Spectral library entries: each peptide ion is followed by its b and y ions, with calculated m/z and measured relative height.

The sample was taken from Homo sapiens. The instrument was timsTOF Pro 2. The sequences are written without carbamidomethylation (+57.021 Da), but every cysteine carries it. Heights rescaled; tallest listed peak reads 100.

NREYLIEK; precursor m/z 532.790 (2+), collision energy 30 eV
271.151|43 "b_2"
276.155|36 "y_2"
389.239|42 "y_3"
400.194|53 "b_3"
502.324|36 "y_4"
563.257|71 "b_4"
665.387|40 "y_5"
676.341|90 "b_5"
789.425|100 "b_6"
794.429|25 "y_6"
918.468|51 "b_7"

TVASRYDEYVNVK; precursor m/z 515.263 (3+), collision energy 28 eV
246.181|10 "y_2"
258.150|13 "b_5²⁺"
459.293|5 "y_4"
461.717|6 "b_8²⁺"
515.248|12 "y_8²⁺"
593.299|13 "y_9²⁺"
622.356|13 "y_5"
636.815|10 "y_10²⁺"
672.333|100 "y_11²⁺"
721.867|18 "y_12²⁺"
751.398|11 "y_6"
922.427|7 "b_8"
1029.489|10 "y_8"
1298.601|11 "b_11"
1343.659|6 "y_11"

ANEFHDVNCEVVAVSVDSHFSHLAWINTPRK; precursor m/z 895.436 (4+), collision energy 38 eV
462.198|74 "b_4"
608.738|74 "b_10²⁺"
658.272|100 "b_11²⁺"
728.441|60 "y_6"
743.325|34 "b_13²⁺"
836.375|42 "b_15²⁺"
954.497|61 "y_16²⁺"
998.013|54 "y_17²⁺"
1047.548|42 "y_18²⁺"
1055.468|6 "b_19²⁺"
1083.066|66 "y_19²⁺"
1098.642|36 "y_9"
1132.600|60 "y_20²⁺"

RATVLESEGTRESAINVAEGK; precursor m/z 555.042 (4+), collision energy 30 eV
329.193|48 "b_3"
333.177|43 "y_3"
404.214|38 "y_4"
428.262|68 "b_4"
444.743|70 "y_9²⁺"
472.246|3 "b_9²⁺"
503.282|39 "y_5"
509.264|23 "y_10²⁺"
541.346|100 "b_5"
617.325|34 "y_6"
637.839|43 "y_12²⁺"
666.349|69 "y_13²⁺"
670.388|58 "b_6"
708.857|36 "b_13²⁺"
730.409|33 "y_7"
730.871|36 "y_14²⁺"
744.376|59 "b_14²⁺"
757.420|34 "b_7"
774.387|76 "y_15²⁺"
800.918|33 "b_15²⁺"
838.908|94 "y_16²⁺"
857.940|44 "b_16²⁺"
888.479|20 "y_9"
895.450|18 "y_17²⁺"
995.508|37 "y_19²⁺"
1007.514|21 "b_19²⁺"

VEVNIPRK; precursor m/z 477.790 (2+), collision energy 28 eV
229.118|27 "b_2"
400.267|18 "y_3"
513.351|24 "y_4"
555.314|39 "b_5"
627.394|28 "y_5"
726.462|100 "y_6"
808.468|24 "b_7"
855.505|39 "y_7"

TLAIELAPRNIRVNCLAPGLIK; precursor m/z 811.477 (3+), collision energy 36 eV
436.257|19 "y_8²⁺"
527.355|15 "y_5"
641.387|25 "b_6"
674.907|24 "b_12²⁺"
781.462|12 "b_14²⁺"
812.477|100 "y_14²⁺"
918.020|13 "b_16²⁺"
953.538|27 "b_17²⁺"
1087.117|15 "b_20²⁺"
1143.659|20 "b_21²⁺"

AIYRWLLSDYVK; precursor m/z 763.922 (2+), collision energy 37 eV
246.181|100 "y_2"
524.271|95 "y_4"
611.304|90 "y_5"
690.372|35 "b_5"
803.456|61 "b_6"
837.472|89 "y_7"
916.540|88 "b_7"
1118.599|84 "b_9"
1281.663|8 "b_10"
1380.731|38 "b_11"

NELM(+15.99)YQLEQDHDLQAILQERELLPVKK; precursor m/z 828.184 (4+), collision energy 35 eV
244.093|60 "b_2"
357.177|58 "b_3"
471.329|34 "y_4"
504.212|20 "b_4"
584.413|38 "y_5"
667.276|68 "b_5"
766.820|88 "b_12²⁺"
795.334|75 "b_6"
833.007|44 "y_14²⁺"
908.418|100 "b_7"
1037.461|60 "b_8"
1258.198|55 "y_21²⁺"

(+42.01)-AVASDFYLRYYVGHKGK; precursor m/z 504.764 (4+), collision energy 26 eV
332.229|22 "y_3"
469.288|19 "y_4"
526.310|32 "y_5"
554.307|42 "y_9²⁺"
610.849|40 "y_10²⁺"
625.378|53 "y_6"
692.380|100 "y_11²⁺"
765.914|40 "y_12²⁺"
788.441|20 "y_7"
823.428|34 "y_13²⁺"
866.944|54 "y_14²⁺"
902.462|42 "y_15²⁺"
1220.690|10 "y_10"

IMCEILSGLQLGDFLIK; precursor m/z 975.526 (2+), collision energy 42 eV
405.162|80 "b_3"
520.349|66 "y_4"
534.205|76 "b_4"
647.289|90 "b_5"
692.398|35 "y_6"
760.373|82 "b_6"
805.482|70 "y_7"
847.405|13 "b_7"
904.427|100 "b_8"
933.540|31 "y_8"
1017.511|66 "b_9"
1046.625|35 "y_9"
1103.646|18 "y_10"
1190.678|75 "y_11"
1303.762|65 "y_12"
1416.846|74 "y_13"

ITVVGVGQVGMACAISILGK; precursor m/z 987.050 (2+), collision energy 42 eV
204.134|4 "y_2"
215.139|5 "b_2"
314.207|17 "b_3"
317.218|32 "y_3"
413.276|29 "b_4"
430.302|20 "y_4"
470.297|38 "b_5"
517.334|44 "y_5"
569.366|53 "b_6"
626.387|13 "b_7"
630.419|15 "y_6"
701.456|12 "y_7"
754.446|25 "b_8"
853.514|65 "b_9"
861.486|22 "y_8"
910.536|13 "b_10"
932.523|22 "y_9"
1041.576|12 "b_11"
1063.564|19 "y_10"
1112.613|10 "b_12"
1120.585|100 "y_11"
1219.654|22 "y_12"
1272.644|5 "b_13"
1343.681|6 "b_14"
1347.712|5 "y_13"
1404.734|30 "y_14"
1456.765|6 "b_15"
1503.802|7 "y_15"
1543.797|4 "b_16"
1560.824|12 "y_16"
1656.881|2 "b_17"
1659.892|5 "y_17"